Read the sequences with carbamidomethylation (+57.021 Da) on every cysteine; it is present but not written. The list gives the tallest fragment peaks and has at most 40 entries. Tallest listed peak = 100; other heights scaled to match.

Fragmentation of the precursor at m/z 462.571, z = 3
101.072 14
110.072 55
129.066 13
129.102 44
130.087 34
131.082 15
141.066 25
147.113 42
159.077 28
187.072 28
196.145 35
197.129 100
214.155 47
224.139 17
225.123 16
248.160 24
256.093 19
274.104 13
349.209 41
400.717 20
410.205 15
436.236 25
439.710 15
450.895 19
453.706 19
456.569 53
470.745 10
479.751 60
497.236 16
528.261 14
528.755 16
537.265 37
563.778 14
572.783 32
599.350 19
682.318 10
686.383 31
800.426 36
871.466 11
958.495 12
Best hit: QLADSANSHITTK
Assignment confidence: 0.99
PTMs: none; Formula: C57H96N18O22; Explained intensity: 83%; Cleavages seen: 10 of 12; Species: Photorhabdus laumondii; Measured neutral mass: 1384.691 Da
Interpreted peaks:
y1	147.113
y2	248.160
y3	349.209
y5	599.350
y6	686.383
y7	800.426
y7(2+)	400.717
y8	871.466
y8(2+)	436.236
y9	958.495
y9(2+)	479.751
y10(2+)	537.265
y11(2+)	572.783
y1-H2O	129.102
y1-NH3	130.087
y9-H2O(2+)	470.745
y10-H2O(2+)	528.261
y10-NH3(2+)	528.755
y11-H2O(2+)	563.778
b2-H2O	224.139
b2-NH3	225.123
b4-H2O	410.205
b5-H2O	497.236
b7-H2O	682.318
b9-H2O(2+)	453.706
a1	101.072
a2	214.155
precursor-H2O(3+)	456.569
internal SA-CO	131.082
internal SA-H2O	141.066
internal SA	159.077
internal AD	187.072
internal ADS-H2O	256.093
internal ADS	274.104
imm(H)	110.072

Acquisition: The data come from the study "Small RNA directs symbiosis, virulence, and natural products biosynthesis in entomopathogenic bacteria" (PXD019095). In terms of species, the sample is from Photorhabdus laumondii. The study examines how the Hfq-dependent small RNA ArcZ controls specialized metabolite production in entomopathogenic bacteria by base-pairing with the mRNA of the repressor HexA. Label-free proteomics of bacterial cell pellets was used alongside transcriptomics to describe the regulon. The proteins were cleaved with trypsin. What were the spectra measured on? Q Exactive.